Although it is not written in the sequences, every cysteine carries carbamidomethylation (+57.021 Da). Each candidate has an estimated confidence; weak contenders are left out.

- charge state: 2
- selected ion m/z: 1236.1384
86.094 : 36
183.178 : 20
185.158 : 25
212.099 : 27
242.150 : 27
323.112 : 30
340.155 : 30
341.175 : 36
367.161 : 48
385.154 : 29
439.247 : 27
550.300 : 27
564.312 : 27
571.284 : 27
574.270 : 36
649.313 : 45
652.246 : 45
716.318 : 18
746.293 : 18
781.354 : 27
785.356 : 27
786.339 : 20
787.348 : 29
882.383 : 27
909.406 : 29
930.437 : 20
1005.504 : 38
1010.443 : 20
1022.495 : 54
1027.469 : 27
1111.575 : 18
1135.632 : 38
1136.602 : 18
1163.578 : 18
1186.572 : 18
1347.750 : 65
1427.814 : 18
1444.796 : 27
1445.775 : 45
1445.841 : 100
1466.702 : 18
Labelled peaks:
m/z 649.313: y7
m/z 909.406: y9 +EM
m/z 1022.495: y10 +L
m/z 1347.750: y13 +LVI
m/z 1444.796: y14 +P
m/z 785.356: b7
m/z 1027.469: b9 +NQ
m/z 882.383: b8-NH3
m/z 1010.443: b9-NH3
Best candidate: (-17.03)-QFIDSNPNQPLVILEMESGASAK [0.60]

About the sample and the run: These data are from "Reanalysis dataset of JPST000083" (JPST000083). In terms of species, the sample is from Homo sapiens. The sample: strain: 414C2 induced pluripotent stem cell line; material: cells. The digestion used trypsin. Mass spectrometer: TripleTOF 5600.